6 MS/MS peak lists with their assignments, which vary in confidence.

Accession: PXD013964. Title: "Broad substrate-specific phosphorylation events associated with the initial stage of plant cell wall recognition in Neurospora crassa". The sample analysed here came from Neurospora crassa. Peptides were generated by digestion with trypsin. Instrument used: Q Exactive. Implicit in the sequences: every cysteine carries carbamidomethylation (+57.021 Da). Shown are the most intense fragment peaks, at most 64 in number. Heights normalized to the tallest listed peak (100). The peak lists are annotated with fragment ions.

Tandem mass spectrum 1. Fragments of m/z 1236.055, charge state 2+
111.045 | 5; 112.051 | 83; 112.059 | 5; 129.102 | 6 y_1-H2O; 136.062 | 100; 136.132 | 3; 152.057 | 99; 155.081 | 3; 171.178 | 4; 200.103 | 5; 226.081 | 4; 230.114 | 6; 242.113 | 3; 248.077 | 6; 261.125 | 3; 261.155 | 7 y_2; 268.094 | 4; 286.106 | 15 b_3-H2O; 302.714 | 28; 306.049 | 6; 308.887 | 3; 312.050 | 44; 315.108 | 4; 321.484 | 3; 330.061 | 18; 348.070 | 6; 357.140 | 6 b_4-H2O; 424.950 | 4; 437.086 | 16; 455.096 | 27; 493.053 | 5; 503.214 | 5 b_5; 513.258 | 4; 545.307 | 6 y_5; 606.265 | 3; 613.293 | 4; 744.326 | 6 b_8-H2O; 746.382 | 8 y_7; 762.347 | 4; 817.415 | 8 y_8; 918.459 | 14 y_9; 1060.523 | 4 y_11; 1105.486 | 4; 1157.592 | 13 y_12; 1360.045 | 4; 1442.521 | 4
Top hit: DSTAQTSAQVASS(ph)PAATASNGNLNK
Reliability: 65%
Next best: DSTAQTSAQVAS(ph)SPAATASNGNLNK, probability 20%
Source protein: non-specific serine/threonine protein kinase (NCU09202, V5IR68)
Position in protein: 9-33

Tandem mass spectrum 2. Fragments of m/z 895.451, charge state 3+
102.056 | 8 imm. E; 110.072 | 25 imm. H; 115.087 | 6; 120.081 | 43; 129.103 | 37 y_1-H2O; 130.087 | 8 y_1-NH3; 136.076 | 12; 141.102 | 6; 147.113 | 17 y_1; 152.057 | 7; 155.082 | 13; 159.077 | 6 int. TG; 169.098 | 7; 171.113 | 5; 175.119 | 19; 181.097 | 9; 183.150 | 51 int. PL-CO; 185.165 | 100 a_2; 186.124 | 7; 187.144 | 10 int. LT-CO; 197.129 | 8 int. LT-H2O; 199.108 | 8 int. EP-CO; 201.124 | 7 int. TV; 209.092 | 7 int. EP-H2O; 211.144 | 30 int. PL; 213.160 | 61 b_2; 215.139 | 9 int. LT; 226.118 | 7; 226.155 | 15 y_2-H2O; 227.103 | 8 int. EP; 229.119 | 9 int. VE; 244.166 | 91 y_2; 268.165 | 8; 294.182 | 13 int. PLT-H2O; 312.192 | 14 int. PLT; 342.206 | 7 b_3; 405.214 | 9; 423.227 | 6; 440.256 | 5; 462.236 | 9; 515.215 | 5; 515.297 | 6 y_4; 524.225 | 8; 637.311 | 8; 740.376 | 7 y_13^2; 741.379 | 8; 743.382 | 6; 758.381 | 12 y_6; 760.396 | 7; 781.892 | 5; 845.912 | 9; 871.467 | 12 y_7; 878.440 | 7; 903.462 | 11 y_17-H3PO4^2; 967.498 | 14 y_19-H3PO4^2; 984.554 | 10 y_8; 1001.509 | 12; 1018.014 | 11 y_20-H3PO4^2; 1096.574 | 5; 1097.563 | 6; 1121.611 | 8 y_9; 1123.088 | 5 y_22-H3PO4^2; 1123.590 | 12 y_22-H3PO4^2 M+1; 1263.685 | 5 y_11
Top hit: IVEPLTGAGS(ph)TVSEAAHLINERDPK
Reliability: 45%
Next best: IVEPLTGAGST(ph)VSEAAHLINERDPK, probability 30%; IVEPLTGAGSTVS(ph)EAAHLINERDPK, probability 20%
Source protein: DUF21 and CBS domain-containing protein (NCU04814, Q7S6M1)
Position in protein: 452-476

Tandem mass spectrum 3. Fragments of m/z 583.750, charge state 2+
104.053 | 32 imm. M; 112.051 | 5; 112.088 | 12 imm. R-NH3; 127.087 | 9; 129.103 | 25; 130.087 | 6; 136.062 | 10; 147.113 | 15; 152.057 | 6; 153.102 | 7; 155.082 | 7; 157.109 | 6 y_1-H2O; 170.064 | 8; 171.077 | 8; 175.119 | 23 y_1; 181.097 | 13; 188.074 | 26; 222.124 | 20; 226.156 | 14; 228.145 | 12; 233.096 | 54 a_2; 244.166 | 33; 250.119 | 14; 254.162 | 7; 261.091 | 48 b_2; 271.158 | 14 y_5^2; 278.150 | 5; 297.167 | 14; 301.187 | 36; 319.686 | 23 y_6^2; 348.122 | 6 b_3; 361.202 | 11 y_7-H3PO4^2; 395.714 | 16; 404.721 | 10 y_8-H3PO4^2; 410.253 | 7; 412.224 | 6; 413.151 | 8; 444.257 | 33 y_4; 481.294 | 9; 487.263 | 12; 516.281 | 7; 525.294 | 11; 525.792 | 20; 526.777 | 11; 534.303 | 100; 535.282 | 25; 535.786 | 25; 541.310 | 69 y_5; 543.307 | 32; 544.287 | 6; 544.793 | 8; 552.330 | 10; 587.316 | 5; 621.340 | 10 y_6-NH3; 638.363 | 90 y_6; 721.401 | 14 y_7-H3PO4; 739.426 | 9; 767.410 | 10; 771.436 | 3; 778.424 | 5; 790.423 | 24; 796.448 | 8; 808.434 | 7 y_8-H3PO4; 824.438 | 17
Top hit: MEST(ph)PPPATR
Reliability: 99%
Next best: nothing close
PTMs: phosphorylation on T4
Chemical formula: C45H76N13O19PS
Cleavages seen: 6 of 9
Source protein: Coronin (crn, Q7RXM4)
Position in protein: 427-436
Order not shown by the fragments: M1-E2, P7-T9

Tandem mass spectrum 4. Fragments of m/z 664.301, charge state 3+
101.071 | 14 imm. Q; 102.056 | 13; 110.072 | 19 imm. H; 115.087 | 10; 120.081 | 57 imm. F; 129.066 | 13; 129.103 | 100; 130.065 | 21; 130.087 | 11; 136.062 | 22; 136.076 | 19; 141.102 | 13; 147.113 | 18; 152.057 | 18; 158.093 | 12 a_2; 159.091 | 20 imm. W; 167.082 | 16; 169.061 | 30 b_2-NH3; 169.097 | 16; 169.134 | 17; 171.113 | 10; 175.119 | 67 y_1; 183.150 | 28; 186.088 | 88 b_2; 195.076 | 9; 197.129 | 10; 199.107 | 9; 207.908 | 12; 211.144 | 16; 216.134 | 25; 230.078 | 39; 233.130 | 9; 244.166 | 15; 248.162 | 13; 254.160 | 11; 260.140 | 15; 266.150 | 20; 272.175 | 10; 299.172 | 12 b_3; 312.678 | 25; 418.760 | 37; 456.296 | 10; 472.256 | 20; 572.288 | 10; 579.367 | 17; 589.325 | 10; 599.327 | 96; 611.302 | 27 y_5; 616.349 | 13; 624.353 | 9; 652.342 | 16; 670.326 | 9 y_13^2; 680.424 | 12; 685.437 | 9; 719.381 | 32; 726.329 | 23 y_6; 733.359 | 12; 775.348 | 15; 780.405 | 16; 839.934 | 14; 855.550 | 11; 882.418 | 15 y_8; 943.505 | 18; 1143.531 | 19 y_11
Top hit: GQIWS(ph)PVGGFGVDGNQHR
Reliability: 90%
Next best: nothing close
PTMs: phosphorylation on S5
Chemical formula: C84H124N27O28P
Cleavages seen: 8 of 17
Source protein: Cell division control protein 4 (NCU05939, Q7S2D9)
Position in protein: 122-139
Order not shown by the fragments: G1-Q2, W4-S5, P6-V7, G8-F10, G11-V12, G14-H17

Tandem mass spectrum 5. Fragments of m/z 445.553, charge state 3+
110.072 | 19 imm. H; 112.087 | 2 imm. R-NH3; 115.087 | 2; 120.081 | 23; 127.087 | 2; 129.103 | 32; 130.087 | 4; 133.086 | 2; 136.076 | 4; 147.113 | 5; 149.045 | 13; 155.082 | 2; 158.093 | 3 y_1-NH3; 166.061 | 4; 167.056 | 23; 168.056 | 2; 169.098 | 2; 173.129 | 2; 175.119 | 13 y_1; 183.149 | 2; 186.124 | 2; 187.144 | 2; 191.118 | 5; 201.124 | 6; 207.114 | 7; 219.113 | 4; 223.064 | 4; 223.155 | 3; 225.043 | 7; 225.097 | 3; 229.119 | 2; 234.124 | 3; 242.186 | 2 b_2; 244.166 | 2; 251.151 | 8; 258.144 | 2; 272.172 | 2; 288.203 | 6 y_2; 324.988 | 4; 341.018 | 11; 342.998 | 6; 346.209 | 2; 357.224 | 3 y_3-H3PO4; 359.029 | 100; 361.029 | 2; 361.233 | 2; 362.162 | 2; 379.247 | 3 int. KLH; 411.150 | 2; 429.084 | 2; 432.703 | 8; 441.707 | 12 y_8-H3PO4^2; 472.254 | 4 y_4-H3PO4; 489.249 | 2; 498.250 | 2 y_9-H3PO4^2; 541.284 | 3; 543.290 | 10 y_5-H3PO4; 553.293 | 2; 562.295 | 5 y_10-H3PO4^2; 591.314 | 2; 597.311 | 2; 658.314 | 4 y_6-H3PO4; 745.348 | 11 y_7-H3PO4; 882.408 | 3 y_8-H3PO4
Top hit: IKLHSDADS(ph)LR
Reliability: 99%
Next best: nothing close
PTMs: phosphorylation on S9
Chemical formula: C53H92N17O21P
Cleavages seen: 3 of 10
Source protein: NIF domain-containing protein (NCU08948, V5IMU7)
Position in protein: 244-254
Order not shown by the fragments: I1-K2, L3-S9

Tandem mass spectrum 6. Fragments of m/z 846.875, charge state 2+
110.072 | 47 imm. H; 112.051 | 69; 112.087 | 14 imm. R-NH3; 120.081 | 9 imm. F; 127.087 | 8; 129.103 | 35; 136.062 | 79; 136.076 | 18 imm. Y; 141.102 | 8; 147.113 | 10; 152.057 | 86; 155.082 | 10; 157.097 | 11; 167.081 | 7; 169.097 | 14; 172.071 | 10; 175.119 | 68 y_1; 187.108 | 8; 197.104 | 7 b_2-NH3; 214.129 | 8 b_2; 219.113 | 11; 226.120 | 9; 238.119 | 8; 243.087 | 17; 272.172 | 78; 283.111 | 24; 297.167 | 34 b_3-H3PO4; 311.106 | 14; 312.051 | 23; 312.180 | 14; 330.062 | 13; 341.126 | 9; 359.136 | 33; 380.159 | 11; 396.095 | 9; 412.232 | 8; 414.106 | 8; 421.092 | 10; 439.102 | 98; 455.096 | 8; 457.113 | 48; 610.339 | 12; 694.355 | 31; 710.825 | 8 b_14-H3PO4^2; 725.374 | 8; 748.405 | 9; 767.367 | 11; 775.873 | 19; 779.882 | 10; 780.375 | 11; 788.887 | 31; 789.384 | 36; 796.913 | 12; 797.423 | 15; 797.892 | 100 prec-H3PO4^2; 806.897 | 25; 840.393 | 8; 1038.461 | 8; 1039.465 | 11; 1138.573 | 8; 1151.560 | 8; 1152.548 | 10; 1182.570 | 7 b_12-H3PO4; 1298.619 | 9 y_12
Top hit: RGT(ph)GTGTGTTFYHTR
Reliability: 55%
Next best: RGTGTGTGTT(ph)FYHTR, probability 20%; RGTGTGTGTTFYHT(ph)R, probability 5%